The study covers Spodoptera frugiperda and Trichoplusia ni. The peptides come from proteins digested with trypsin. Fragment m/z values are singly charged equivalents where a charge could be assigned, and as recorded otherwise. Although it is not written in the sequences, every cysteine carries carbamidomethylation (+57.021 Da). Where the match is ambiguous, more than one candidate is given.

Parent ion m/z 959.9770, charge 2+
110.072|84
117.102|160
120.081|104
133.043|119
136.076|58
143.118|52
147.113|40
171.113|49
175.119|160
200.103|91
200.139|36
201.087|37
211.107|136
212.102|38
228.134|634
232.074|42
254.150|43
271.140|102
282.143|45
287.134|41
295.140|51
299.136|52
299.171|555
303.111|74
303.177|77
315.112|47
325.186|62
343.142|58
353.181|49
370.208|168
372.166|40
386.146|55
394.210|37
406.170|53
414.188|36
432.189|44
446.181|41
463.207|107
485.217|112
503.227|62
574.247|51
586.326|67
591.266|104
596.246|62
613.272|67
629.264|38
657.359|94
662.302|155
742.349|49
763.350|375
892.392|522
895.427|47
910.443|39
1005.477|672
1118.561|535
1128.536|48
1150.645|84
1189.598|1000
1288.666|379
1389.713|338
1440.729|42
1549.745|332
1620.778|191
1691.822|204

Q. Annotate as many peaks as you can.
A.
1189.598 y11
1005.477 y9
228.134 b2
299.171 b3
1118.561 y10
892.392 y8
1288.666 y12
763.350 y7
1389.713 y13
1549.745 y14
1691.822 y16
1620.778 y15
370.208 b4
175.119 y1
662.302 y6
211.107 b2-NH3
133.043 imm. C(cam)
463.207 y4
591.266 y5
271.140 int(QAA)
200.103 int(QA)
303.177 y3
303.111 int(AAC)
613.272 b6-H2O
143.118 int(VA-CO)
171.113 int(VA)
353.181 b4-NH3
282.143 b3-NH3
432.189 int(ACTV)
232.074 int(AC)
446.181 y4-NH3
910.443 y17++
200.139 a2

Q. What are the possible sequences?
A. VQAACTVALLETAQCGAR [99%]

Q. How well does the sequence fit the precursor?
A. That is an error of -0.3 ppm, since the calculated m/z is 959.9773.

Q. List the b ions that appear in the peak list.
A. b2, b3 and b4.

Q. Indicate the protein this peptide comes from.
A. LOW QUALITY PROTEIN: eIF-2-alpha kinase activator GCN1 (LOC118266886, A0A9R0EI93, Spodoptera frugiperda), residues 1042 to 1059 (other genes whose proteins hold it: 1).